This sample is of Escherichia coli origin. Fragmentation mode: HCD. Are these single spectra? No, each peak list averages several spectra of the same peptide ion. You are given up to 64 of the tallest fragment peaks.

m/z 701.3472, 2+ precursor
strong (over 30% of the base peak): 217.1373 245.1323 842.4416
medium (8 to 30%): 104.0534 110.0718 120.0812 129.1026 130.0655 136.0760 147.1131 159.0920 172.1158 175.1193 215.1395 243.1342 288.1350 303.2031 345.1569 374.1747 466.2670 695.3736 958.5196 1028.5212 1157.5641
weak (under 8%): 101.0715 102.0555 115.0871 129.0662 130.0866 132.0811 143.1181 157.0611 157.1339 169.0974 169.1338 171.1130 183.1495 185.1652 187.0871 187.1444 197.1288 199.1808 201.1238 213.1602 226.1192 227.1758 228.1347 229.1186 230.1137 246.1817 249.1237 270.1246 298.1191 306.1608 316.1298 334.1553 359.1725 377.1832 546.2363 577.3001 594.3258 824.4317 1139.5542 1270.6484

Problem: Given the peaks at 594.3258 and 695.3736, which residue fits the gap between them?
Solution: The peaks are 101.0478 apart, matching threonine (T) with residue mass 101.0477.

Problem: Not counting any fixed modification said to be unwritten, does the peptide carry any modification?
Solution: No, none.

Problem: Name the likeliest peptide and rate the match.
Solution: MLEWFTQYGVK - confident

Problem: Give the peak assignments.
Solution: y1 = 147.1131, y2 = 246.1817, y3 = 303.2031, y4 = 466.2670, y5 = 594.3258, y6 = 695.3736, y7 = 842.4416, y8 = 1028.5212, y9 = 1157.5641, y10 = 1270.6484, b2 = 245.1323, b3 = 374.1747, y1-H2O = 129.1026, y1-NH3 = 130.0866, y5-NH3 = 577.3001, y7-H2O = 824.4317, y9-H2O = 1139.5542, a2 = 217.1373, LE-CO internal = 215.1395, TQ internal = 230.1137, LE internal = 243.1342, FT internal = 249.1237, EW-CO internal = 288.1350, EW-H2O internal = 298.1191, WF-CO internal = 306.1608, EW internal = 316.1298, WF internal = 334.1553, FTQ-H2O internal = 359.1725, FTQ internal = 377.1832, imm(Q) = 101.0715, imm(E) = 102.0555, imm(M) = 104.0534, imm(F) = 120.0812, imm(Y) = 136.0760, imm(W) = 159.0920

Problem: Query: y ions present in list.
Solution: y1, y2, y3, y4, y5, y6, y7, y8, y9 and y10.